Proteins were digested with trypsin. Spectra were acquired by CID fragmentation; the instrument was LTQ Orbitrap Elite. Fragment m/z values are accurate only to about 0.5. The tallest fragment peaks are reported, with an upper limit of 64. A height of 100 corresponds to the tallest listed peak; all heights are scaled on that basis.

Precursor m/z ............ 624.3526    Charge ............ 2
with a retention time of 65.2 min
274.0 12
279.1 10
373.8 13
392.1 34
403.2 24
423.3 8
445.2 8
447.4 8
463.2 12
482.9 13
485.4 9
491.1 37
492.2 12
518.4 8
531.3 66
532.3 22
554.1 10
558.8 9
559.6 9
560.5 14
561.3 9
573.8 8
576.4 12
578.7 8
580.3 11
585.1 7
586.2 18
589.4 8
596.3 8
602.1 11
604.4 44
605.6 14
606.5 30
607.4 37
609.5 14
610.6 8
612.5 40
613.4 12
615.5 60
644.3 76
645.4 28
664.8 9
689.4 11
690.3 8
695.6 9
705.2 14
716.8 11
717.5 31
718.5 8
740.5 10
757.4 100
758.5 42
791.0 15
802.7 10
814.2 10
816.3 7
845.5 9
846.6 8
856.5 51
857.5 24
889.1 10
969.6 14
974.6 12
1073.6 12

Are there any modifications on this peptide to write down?
Nope.

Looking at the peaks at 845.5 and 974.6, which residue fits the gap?
A difference of 129.1 is observed; it matches glutamate (E), residue mass 129.0.

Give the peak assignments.
274.0 = y2 +VR; 403.2 = y3 +E; 531.3 = y4 +Q; 644.3 = y5 +I; 757.4 = y6 +L; 856.5 = y7 +V; 969.6 = y8 +I; 485.4 = y8(2+); 279.1 = b2 +YD; 392.1 = b3 +I; 491.1 = b4 +V; 604.4 = b5 +L; 717.5 = b6 +I; 845.5 = b7 +Q; 974.6 = b8 +E; 1073.6 = b9 +V; 586.2 = b5-H2O; 463.2 = a4; 689.4 = a6; 615.5 = prec-H2O(2+); 492.2 = b4 M+1; 532.3 = y4 M+1; 645.4 = y5 M+1; 718.5 = b6 M+1; 758.5 = y6 M+1; 857.5 = y7 M+1

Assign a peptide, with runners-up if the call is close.
YDIVLIQEVR, 99%

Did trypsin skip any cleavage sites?
None were missed.

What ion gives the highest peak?
m/z 757.4: y6, the last 6 residues (LIQEVR), charge 1+.

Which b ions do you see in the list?
b2, b3, b4, b5, b6, b7, b8 and b9.